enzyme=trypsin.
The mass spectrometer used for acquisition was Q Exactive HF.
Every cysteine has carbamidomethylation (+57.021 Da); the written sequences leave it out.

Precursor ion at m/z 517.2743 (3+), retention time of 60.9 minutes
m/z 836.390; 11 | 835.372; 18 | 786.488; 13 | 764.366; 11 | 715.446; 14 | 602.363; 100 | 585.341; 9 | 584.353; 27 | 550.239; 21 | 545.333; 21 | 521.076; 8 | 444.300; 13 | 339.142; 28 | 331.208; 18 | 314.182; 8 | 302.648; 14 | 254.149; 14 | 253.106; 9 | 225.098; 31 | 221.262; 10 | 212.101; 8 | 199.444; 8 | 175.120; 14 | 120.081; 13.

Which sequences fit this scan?
1. SHNPNVDAIGTIVGR - very strong

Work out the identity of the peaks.
175.120 y1, 331.208 y3, 602.363 y6, 715.446 y7, 786.488 y8, 225.098 b2, 339.142 b3, 550.239 b5, 835.372 b8, 314.182 y3-NH3, 584.353 y6-H2O, 585.341 y6-NH3

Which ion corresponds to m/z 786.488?
Peak at m/z 786.488, assigned y8: the last 8 residues (AIGTIVGR), charge 1+.

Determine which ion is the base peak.
At m/z 602.363: y6, corresponding to the last 6 residues (GTIVGR), charge 1+.

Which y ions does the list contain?
y1, y3, y6, y7 and y8.